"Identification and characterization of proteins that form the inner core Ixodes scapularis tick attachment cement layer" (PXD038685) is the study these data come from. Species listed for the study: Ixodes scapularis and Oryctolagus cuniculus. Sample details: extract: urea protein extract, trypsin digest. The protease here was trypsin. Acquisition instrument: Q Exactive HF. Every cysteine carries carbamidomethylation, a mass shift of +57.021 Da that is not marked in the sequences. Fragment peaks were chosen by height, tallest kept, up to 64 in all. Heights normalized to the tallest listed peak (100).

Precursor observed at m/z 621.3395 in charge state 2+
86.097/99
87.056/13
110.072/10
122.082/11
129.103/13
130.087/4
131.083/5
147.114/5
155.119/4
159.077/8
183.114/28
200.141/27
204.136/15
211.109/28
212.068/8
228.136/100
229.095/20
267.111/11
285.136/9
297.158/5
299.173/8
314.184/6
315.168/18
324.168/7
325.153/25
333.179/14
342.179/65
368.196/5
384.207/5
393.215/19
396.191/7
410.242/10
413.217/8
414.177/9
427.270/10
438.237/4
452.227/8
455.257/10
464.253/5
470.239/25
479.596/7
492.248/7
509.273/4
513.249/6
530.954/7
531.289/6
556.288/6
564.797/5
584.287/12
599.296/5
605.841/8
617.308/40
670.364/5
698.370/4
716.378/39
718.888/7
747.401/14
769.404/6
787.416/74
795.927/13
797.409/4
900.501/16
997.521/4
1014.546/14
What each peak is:
86.10 Imm-L/I
87.06 Imm-N
110.07 Imm-H
129.10 y(1)-H2O
130.09 y(1)-NH3
147.11 y(1)
200.14 a(2)
204.14 y(2)
211.11 b(2)-NH3
228.14 b(2)
229.10 internal NN
267.11 internal HE
285.14 internal FH
299.17 internal NLA
314.18 a(3)
315.17 y(3)-H2O
324.17 b(3)-H2O
325.15 b(3)-NH3
333.18 y(3)
342.18 b(3)
384.21 internal VFH
413.22 internal NNLA
414.18 internal FHE
438.24 b(4)-NH3
452.23 y(4)-H2O
470.24 y(4)
509.27 b(5)-NH3
513.25 internal VFHE
556.29 y(10)-NH3++
564.80 y(10)++
599.30 y(5)-H2O
617.31 y(5)
698.37 y(6)-H2O
716.38 y(6)
769.40 y(7)-H2O
787.42 y(7)
900.50 y(8)
997.52 y(9)-NH3
1014.55 y(9)
Interpretation: LNNLAVFHEGK
Posterior probability: 0.99
PTMs: none
Mass error: +6.5 ppm
Measured neutral mass: 1240.664 Da